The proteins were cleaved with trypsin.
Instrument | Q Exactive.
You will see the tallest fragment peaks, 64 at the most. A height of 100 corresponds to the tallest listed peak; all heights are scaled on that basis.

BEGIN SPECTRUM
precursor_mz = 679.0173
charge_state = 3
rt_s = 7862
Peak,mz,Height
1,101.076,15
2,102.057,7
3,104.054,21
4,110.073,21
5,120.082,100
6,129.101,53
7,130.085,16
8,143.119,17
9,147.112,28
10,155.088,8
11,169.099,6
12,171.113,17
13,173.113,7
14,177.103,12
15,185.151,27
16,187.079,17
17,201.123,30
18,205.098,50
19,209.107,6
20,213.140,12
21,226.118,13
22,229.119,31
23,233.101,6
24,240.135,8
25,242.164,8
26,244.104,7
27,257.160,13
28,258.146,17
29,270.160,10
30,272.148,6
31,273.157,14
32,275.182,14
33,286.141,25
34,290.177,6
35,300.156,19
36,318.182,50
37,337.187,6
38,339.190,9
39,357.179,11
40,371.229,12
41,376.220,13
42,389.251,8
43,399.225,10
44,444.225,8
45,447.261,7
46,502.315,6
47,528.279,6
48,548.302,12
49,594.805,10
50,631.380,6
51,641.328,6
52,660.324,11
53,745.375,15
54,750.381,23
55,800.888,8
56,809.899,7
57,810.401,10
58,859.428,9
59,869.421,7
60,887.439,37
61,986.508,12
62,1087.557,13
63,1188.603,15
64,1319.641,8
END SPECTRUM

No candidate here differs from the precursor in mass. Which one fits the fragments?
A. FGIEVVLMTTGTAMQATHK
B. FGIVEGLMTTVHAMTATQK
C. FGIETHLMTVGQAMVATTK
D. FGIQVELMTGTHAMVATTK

B

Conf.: 0.99
Fragment matches: immonium M 104.054; immonium H 110.073; immonium F 120.082; y1-H2O 129.101; y1-NH3 130.085; internal GI-CO 143.119; y1 147.112; internal GI 171.113; a2 177.103; internal TV 201.123; b2 205.098; internal VE 229.119; y2-H2O 257.160; y2-NH3 258.146; internal VEG 286.141; internal EGL 300.156; b3 318.182; y3 376.220; internal GIVE 399.225; y8++ 444.225; y4 447.261; b5-H2O 528.279; y5 548.302; y11++ 594.805; y12++ 660.324; y14++ 745.375; y7 750.381; y15-H2O++ 800.888; y15++ 809.899; y15++ isotope 810.401; y16++ 859.428; y8-H2O 869.421; y8 887.439; y9 986.508; y10 1087.557; y11 1188.603; y12 1319.641